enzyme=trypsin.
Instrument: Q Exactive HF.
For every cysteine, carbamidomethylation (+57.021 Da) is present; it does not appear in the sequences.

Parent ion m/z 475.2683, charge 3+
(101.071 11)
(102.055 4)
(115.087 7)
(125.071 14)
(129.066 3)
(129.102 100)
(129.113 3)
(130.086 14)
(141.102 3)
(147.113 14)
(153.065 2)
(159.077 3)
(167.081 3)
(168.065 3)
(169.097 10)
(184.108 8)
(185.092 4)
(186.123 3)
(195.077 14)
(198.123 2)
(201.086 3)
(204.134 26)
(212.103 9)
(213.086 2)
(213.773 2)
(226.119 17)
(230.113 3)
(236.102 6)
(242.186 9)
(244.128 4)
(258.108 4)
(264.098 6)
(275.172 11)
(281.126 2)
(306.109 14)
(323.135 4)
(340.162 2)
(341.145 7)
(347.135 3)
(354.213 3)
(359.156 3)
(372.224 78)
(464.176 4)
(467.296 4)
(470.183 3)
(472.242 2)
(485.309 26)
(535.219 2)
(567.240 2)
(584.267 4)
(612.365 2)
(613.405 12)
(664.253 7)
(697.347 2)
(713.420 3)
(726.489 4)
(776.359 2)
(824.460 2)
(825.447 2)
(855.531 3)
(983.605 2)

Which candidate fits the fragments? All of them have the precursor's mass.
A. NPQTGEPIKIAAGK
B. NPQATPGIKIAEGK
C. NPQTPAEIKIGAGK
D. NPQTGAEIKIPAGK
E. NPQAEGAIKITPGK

NPQTGAEIKIPAGK, candidate D. b and y ions with a match: 6 for A, 4 for B, 6 for C, 10 for D and 4 for E.

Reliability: 0.99
Identified fragments:
147.113: y1 +K
204.134: y2 +G
275.172: y3 +A
372.224: y4 +P
485.309: y5 +I
613.405: y6 +K
726.489: y7 +I
855.531: y8 +E
212.103: b2 +NP
340.162: b3 +Q
129.102: y1-18
130.086: y1-17
186.123: y2-18
354.213: y4-18
195.077: b2-17
323.135: b3-17
184.108: a2
129.066: internal GA
141.102: internal PA-28
159.077: internal TG
169.097: internal PA
198.123: internal PQ-28
201.086: internal AE
226.119: internal PQ
230.113: internal QT
242.186: internal IK
258.108: internal GAE
359.156: internal TGAE
584.267: internal PQTGAE
101.071: immonium Q
102.055: immonium E